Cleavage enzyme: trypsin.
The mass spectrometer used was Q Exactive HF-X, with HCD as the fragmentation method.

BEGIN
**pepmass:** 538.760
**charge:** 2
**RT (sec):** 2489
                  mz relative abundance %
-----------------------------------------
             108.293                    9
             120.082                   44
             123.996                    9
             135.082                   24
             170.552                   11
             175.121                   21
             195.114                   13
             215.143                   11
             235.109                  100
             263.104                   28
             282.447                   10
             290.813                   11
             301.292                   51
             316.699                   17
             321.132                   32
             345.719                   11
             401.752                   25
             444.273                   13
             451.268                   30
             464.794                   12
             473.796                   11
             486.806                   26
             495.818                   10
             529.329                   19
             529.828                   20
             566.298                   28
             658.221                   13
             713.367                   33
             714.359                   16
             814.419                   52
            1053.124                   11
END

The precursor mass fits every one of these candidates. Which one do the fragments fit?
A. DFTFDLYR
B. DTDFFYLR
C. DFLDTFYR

A = DFTFDLYR.

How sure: 0.99
Ion assignments:
* 235.109 = a_2
* 814.419 = y_6
* 120.082 = imm F
* 713.367 = y_5
* 451.268 = y_3
* 263.104 = b_2
* 566.298 = y_4
* 175.121 = y_1